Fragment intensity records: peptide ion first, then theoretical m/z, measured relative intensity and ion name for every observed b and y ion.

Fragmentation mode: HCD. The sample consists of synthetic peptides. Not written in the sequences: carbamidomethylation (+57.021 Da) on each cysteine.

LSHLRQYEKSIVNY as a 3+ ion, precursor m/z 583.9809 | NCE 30
182.081 999 y1
201.123 216 b2
296.124 681 y2
338.182 295 b3
578.317 500 b9++
621.833 534 b10++
678.375 329 b11++
706.880 238 y11++
727.909 738 b12++
775.410 227 y12++
784.931 397 b13++
818.926 397 y13++
1027.532 295 b8

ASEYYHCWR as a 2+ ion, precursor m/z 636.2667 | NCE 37
159.076 220 b2
175.119 460 y1
288.119 200 b3
329.648 420 y4++
361.198 260 y2
376.156 150 b6++
411.179 170 y5++
451.182 30 b4
492.711 90 y6++
521.229 689 y3
557.232 50 y7++
600.748 100 y8++
658.288 999 y4
821.351 859 y5
911.335 30 b7
984.414 480 y6
1113.457 180 y7
1200.489 60 y8

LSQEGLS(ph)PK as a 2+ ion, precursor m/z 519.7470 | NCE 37
147.113 380 y1
201.123 280 b2
244.166 999 y2
411.164 240 y3
581.269 400 y5
710.312 120 y6
795.328 60 b7
925.403 460 y8

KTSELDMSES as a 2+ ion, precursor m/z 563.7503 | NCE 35
106.050 999 y1
230.150 111 b2
235.092 178 y2
317.182 44 b3
322.124 133 y3
337.671 44 b6++
446.225 155 b4
446.708 44 b8++
559.309 289 b5
674.336 843 b6
805.376 355 b7
892.408 289 b8
1021.451 89 b9

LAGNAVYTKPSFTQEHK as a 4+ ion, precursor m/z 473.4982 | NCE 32
147.113 60 y1
185.128 170 b2
284.172 120 y2
321.664 10 y5++
356.193 50 b4
395.198 40 y6++
413.214 60 y3
427.230 140 b5
455.898 20 y11+++
487.241 140 y8++
541.273 50 y4
551.288 200 y9++
551.798 130 b11++
593.300 10 y16+++
601.812 80 y10++
642.321 90 y5
683.344 430 y11++
732.878 180 y12++
768.396 80 y13++
789.389 70 y6
825.418 20 y14++
853.928 50 y15++
876.421 100 y7
973.474 999 y8
1101.569 50 y9
1102.589 20 b11
1202.616 40 y10

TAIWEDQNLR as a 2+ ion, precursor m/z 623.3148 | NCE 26
173.092 370 b2
175.119 50 y1
286.176 230 b3
288.203 30 y2
402.246 40 y3
480.730 210 y7++
530.305 90 y4
537.272 260 y8++
601.298 30 b5
645.331 250 y5
774.374 599 y6
960.453 999 y7
1073.537 160 y8

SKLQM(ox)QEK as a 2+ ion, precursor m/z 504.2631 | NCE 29
147.113 160 y1
216.134 529 b2
276.155 40 y2
329.218 180 b3
396.700 20 y6++
404.214 50 y3
431.210 110 b7++
457.277 40 b4
460.747 190 y7++
551.249 170 y4
604.312 30 b5
679.308 340 y5
732.371 30 b6
792.392 999 y6
861.413 70 b7

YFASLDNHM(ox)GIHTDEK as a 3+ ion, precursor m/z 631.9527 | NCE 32
147.113 162 y1
276.155 540 y2
311.139 729 b2
382.176 108 b3
391.182 216 y3
492.230 324 y4
542.248 108 y9++
599.269 189 y10++
629.289 351 y5
656.783 216 y11++
713.325 189 y12++
742.373 81 y6
752.338 162 b13++
756.841 432 y13++
792.360 999 y14++
799.394 270 y7
865.894 270 y15++
946.430 162 y8
1083.489 81 y9
1197.532 27 y10
1312.559 54 y11

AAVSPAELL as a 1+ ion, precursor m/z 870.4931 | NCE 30
132.102 90 y1
143.081 40 b2
242.150 190 b3
245.186 60 y2
329.182 220 b4
374.229 80 y3
426.235 30 b5
497.272 100 b6
542.318 999 y5
626.314 240 b7
629.350 230 y6
739.398 110 b8